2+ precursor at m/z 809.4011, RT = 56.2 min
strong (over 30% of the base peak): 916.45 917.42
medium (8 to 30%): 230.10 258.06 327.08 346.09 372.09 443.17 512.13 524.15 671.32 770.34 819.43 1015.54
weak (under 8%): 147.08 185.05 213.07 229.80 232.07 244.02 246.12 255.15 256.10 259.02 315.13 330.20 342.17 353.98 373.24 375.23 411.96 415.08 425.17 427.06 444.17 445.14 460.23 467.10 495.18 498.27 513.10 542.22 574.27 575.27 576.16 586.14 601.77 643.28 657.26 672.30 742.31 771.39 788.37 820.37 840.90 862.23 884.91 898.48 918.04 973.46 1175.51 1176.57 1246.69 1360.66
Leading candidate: [Carbamidomethyl]-AENAC[Carbamidomethyl]VPPFTVEVK
Confidence: 0.65
Other candidates: AE[Carbamidomethyl]NAC[Carbamidomethyl]VPPFTVEVK (0.05)
Observed mass: 1616.788 Da
Labelled peaks for the first candidate: 147.08 (y1 +K); 246.12 (y2 +V); 375.23 (y3 +E); 819.43 (y7); 916.45 (y8 +P); 1015.54 (y9 +V); 1175.51 (y10 +C[Carbamidomethyl]); 1246.69 (y11 +A); 1360.66 (y12 +N); 258.06 (b2 +[Carbamidomethyl]-AE); 372.09 (b3 +N); 443.17 (b4 +A); 898.48 (y8-H2O); 425.17 (b4-H2O); 586.14 (b5-NH3); 230.10 (a2); 415.08 (a4); 373.24 (b3 isotope); 444.17 (b4 isotope); 820.37 (y7 isotope); 917.42 (y8 isotope); 1176.57 (y10 isotope)

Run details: Proteolysis was carried out with trypsin. Fragmentation = HCD. MS2 resolution: low (0.5 m/z tolerance).